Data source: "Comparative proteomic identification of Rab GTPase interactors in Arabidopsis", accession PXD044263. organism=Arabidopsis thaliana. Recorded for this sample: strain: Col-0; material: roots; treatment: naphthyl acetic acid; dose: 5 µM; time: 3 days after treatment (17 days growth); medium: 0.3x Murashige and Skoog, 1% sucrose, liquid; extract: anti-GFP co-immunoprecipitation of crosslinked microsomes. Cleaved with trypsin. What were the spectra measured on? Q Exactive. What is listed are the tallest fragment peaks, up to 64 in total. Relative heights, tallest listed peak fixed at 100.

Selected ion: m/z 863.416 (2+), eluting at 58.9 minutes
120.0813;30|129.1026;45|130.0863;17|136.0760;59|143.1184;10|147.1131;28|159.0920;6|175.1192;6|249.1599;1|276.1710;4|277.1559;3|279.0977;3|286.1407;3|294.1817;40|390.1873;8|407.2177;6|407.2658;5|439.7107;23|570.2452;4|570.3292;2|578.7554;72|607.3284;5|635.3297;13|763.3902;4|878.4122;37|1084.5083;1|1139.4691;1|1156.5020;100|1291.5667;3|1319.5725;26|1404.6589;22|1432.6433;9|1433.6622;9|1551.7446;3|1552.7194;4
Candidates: {"(ac)-AHRVEQDYDYLFK": "very strong"}
Mods: acetylation on the N-terminus | Formula: C79H112N20O24 | Calculated monoisotopic mass: 1724.8158 Da | Matched intensity: 93% | Bond coverage: 8 of 12 | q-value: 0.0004 | Species: Arabidopsis thaliana | Precursor neutral mass: 1724.817 Da | Stretches of unproven order: A1-R3, V4-E5, Y8-D9
Annotated peaks:
120.0813;30 [imm F]|129.1026;45 [y1-18]|130.0863;17 [y1-17]|136.0760;59 [imm Y]|143.1184;10 [?]|147.1131;28 [y1]|159.0920;6 [?]|175.1192;6 [?]|249.1599;1 [?]|276.1710;4 [y2-18]|277.1559;3 [y2-17]|279.0977;3 [int(DY)]|286.1407;3 [?]|294.1817;40 [y2]|390.1873;8 [b3-17]|407.2177;6 [b3]|407.2658;5 [y3]|439.7107;23 [b7^2]|570.2452;4 [b9-17^2]|570.3292;2 [y4]|578.7554;72 [b9^2]|607.3284;5 [a5]|635.3297;13 [b5]|763.3902;4 [b6]|878.4122;37 [b7]|1084.5083;1 [?]|1139.4691;1 [b9-17]|1156.5020;100 [b9]|1291.5667;3 [a10]|1319.5725;26 [b10]|1404.6589;22 [a11]|1432.6433;9 [b11]|1433.6622;9 [?]|1551.7446;3 [?]|1552.7194;4 [?]